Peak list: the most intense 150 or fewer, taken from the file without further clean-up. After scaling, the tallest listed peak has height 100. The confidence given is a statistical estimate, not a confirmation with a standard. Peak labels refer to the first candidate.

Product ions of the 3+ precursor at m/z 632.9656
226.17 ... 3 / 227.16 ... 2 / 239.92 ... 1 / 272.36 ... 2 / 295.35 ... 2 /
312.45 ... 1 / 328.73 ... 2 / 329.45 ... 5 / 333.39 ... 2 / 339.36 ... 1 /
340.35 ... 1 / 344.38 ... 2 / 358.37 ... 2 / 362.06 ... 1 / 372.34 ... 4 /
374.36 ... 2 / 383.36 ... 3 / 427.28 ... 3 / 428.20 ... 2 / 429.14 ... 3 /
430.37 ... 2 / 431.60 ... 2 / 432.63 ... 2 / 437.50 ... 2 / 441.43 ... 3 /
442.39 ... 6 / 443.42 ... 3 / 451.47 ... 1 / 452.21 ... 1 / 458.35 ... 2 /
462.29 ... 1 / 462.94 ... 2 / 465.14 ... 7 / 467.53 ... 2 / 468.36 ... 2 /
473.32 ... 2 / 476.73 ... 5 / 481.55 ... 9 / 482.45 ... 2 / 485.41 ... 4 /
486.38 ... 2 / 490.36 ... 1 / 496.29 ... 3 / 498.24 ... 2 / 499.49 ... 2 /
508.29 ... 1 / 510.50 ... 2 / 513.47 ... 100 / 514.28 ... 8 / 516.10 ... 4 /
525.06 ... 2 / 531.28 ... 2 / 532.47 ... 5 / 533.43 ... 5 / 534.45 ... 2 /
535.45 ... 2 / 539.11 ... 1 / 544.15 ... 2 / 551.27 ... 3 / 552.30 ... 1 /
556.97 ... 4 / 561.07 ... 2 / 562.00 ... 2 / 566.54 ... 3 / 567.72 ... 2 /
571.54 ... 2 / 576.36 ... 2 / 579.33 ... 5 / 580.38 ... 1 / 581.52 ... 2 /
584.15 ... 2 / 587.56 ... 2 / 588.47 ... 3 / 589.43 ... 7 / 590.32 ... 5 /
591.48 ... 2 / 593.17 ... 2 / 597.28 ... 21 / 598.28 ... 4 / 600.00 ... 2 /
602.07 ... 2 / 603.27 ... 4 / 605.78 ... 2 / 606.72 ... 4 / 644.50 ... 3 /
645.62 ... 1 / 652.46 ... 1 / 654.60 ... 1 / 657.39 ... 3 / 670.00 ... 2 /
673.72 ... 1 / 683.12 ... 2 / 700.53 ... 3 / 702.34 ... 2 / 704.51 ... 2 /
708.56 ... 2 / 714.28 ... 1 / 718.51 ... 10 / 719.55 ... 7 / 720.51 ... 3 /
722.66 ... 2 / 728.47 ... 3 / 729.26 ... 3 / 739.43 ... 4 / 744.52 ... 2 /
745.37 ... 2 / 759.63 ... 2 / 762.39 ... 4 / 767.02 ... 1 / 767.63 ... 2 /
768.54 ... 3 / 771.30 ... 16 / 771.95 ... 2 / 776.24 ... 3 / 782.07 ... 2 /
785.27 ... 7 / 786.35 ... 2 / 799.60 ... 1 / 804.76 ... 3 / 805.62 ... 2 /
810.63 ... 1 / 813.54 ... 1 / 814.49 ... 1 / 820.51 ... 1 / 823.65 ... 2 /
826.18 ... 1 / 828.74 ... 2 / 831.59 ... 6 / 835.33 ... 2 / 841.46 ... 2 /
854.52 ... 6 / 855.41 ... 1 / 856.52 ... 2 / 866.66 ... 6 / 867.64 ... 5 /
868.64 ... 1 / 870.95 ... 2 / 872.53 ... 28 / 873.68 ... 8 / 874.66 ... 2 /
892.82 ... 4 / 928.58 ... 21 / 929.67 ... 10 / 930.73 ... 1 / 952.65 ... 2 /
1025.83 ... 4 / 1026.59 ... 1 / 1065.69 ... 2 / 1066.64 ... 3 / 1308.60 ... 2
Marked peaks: y4 at 442.39; b9++ at 485.41; y9++ at 513.47; y5 at 589.43; y6 at 718.51; b13++ at 728.47; y14++ at 771.30; y7 at 831.59; b8-H2O at 854.52; b8-H2O isotope at 855.41; b8 at 872.53; b8 isotope at 873.68; y8 at 928.58; y8 isotope at 929.67; b10 at 1066.64
Leading candidate: IDKPSEDSPPLEM[Oxidation]LGPR - 0.99
Mods: oxidation on M13 | Elemental formula: C81H133N21O29S | Calculated mass: 1895.9299 Da | Cleavages seen: 7 of 16 | Observed mass: 1895.875 Da

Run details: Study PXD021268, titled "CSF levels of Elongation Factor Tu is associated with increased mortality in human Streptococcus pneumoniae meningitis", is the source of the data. The sample analysed here came from Homo sapiens. Sample conditions: material: cerebrospinal fluid; clinical group: pneumococcal meningitis; time: hospital admission, before antibiotics. The protease used was trypsin. Tandem mass spectra were obtained on LTQ Orbitrap by means of CID fragmentation. Low-resolution MS/MS; allow 0.5 m/z on fragment masses.